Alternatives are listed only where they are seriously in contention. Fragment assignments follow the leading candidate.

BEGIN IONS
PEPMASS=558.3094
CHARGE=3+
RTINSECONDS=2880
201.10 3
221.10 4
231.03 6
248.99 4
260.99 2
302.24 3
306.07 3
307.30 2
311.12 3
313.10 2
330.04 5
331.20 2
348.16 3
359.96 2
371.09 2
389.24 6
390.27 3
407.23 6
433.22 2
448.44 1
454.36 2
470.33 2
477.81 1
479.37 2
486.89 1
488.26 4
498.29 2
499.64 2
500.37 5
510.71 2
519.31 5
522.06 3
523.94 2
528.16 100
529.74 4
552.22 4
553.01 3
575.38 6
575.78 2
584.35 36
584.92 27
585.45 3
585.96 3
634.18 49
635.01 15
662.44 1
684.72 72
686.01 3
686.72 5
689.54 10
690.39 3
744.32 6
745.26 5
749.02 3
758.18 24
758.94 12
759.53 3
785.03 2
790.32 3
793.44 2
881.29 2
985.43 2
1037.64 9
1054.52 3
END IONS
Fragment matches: 306.07 b3, 389.24 b4-H2O, 407.23 b4, 479.37 y9^2, 488.26 b5-H2O, 528.16 y10^2, 584.35 y11^2, 634.18 y12^2, 684.72 y13^2, 686.01 b14^2, 744.32 y7, 758.18 y14^2, 1037.64 y10-NH3, 1054.52 y10
Sequence: SAFTVIPGRPLSSGQR (99%)
Modified residues: none | Precursor mass error: +0.4 ppm | Intensity explained: 62% | Measured neutral mass: 1671.906 Da | Residues the ladder does not order: S1-A2, G8-R9, P10-G14, Q15-R16

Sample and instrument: The origin of the sample is Arabidopsis thaliana. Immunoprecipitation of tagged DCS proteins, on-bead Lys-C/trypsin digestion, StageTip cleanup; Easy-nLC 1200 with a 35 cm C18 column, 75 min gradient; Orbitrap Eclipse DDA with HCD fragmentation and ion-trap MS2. Recorded for this sample: genotype: DCS6 overexpression (YFP tag); treatment: immunoprecipitation bait DCS6 (YFP tag). Proteins were digested with trypsin. Dissociation method: HCD. The fragment scans are low resolution (about ±0.5 m/z).